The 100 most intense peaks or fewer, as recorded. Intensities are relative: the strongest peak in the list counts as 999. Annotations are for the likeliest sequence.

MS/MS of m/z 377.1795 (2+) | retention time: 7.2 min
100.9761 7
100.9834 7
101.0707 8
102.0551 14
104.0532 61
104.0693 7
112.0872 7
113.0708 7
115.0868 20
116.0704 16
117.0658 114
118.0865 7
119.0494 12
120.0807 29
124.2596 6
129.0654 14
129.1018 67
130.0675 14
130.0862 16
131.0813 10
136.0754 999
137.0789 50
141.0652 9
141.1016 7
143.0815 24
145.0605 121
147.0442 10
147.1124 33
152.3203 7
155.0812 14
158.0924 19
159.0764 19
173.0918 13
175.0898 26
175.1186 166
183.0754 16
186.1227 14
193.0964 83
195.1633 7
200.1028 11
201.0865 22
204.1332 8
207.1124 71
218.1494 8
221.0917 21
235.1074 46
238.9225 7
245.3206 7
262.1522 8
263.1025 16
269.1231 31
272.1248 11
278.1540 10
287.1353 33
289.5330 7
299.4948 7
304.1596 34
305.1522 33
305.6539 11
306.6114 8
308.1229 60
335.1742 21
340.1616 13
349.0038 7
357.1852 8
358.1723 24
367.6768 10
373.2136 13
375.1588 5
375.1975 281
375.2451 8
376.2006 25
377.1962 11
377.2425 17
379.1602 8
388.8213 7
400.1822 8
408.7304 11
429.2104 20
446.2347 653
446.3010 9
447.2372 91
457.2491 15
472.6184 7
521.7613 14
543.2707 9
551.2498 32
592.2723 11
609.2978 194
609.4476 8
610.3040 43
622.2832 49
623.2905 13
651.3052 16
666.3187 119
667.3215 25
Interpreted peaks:
102.0551,immonium E
112.0872,immonium R-NH3
115.0868,internal-AA-CO
117.0658,a2
136.0754,immonium Y
137.0789,immonium Y 13C
143.0815,internal-AA
145.0605,b2
158.0924,y1-NH3
173.0918,internal-AE-CO
175.1186,y1
183.0754,internal-AE-H2O
193.0964,internal-GY-CO
201.0865,internal-AE
207.1124,internal-YA-CO
221.0917,internal-GY
235.1074,internal-YA
272.1248,internal-AAE
287.1353,y2-NH3
304.1596,y2
305.1522,y5²⁺
305.6539,y5²⁺ 13C
308.1229,b3
357.1852,y3-H2O
358.1723,y3-NH3
375.1975,y3
376.2006,y3 13C
379.1602,b4
429.2104,y4-NH3
446.2347,y4
447.2372,y4 13C
592.2723,y5-NH3
609.2978,y5
610.3040,y5 13C
666.3187,y6
667.3215,y6 13C
Assignment: SGYAAER - near certain
Molecular formula: C31H48N10O12
Precursor error: -1.2 ppm
Explained intensity: 80%
Backbone bonds with an ion: 6 of 6
Order not shown by the fragments: none

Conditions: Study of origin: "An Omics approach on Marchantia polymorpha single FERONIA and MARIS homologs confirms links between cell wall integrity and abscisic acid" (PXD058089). Origin (species): Marchantia polymorpha. The sample: run type: fraction series; material: thallus with rhizoids; pooled conditions: Tak-1, Tak-2, Mpfer-1, Mpmri-1; extract: strong cation exchange fractionation; fraction: SCX fraction 5. The peptides come from proteins digested with trypsin. MS2 spectra: HCD, acquired on Q Exactive Plus.